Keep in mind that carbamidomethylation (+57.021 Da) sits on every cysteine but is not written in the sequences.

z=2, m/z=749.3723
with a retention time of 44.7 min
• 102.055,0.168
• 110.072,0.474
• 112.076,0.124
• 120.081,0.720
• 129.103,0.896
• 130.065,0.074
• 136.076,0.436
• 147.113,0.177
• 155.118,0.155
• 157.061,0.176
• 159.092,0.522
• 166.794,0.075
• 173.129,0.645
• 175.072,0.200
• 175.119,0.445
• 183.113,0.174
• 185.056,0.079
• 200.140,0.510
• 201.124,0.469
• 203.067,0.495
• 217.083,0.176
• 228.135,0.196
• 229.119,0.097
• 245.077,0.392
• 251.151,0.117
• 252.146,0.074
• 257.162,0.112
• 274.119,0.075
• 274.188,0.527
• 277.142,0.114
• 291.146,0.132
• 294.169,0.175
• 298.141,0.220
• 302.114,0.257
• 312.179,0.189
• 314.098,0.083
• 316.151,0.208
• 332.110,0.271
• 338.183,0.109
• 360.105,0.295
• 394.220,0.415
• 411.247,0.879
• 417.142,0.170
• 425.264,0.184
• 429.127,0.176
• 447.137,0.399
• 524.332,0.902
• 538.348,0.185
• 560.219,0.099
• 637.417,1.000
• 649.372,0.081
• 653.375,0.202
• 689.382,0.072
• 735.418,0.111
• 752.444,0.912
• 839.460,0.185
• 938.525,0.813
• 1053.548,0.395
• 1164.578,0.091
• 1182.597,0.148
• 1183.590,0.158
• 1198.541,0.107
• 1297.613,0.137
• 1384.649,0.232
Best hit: ISDEDWDIIHRV (0.99)
Modifications: none | Calculated monoisotopic mass: 1496.7260 Da | Intensity explained: 68% | Backbone bonds with an ion: 10 of 11 | From protein: Peroxisomal multifunctional enzyme type 2 (HSD17B4, P51659) | Protein positions: 111-122 | Protein's organism: Homo sapiens | Observed mass: 1496.730 Da
Peaks accounted for: 274.188 -> y2 +RV, 411.247 -> y3 +H, 524.332 -> y4 +I, 637.417 -> y5 +I, 752.444 -> y6 +D, 938.525 -> y7 +W, 1053.548 -> y8 +D, 1182.597 -> y9 +E, 1297.613 -> y10 +D, 1384.649 -> y11 +S, 201.124 -> b2 +IS, 316.151 -> b3 +D, 560.219 -> b5 +ED, 257.162 -> y2-NH3, 394.220 -> y3-NH3, 735.418 -> y6-NH3, 1164.578 -> y9-H2O, 183.113 -> b2-H2O, 298.141 -> b3-H2O, 173.129 -> a2, 175.072 -> internal SD-CO, 185.056 -> internal SD-H2O, 203.067 -> internal SD, 217.083 -> internal DE-CO, 229.119 -> internal DI, 245.077 -> internal DE, 251.151 -> internal IH, 274.119 -> internal DW-CO, 294.169 -> internal HR, 302.114 -> internal DW, 314.098 -> internal SDE-H2O, 332.110 -> internal SDE, 360.105 -> internal DED, 417.142 -> internal DWD, 447.137 -> internal SDED, 102.055 -> E immonium, 110.072 -> H immonium, 159.092 -> W immonium

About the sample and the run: Organism of origin: Homo sapiens. Recorded for this sample: clinical group: histologically normal; time: adult; material: B cells; extract: basic reversed-phase peptide fractionation; method: basic reversed-phase fractionation, LTQ Orbitrap Velos; fraction: 27. Ion dissociation was performed by HCD.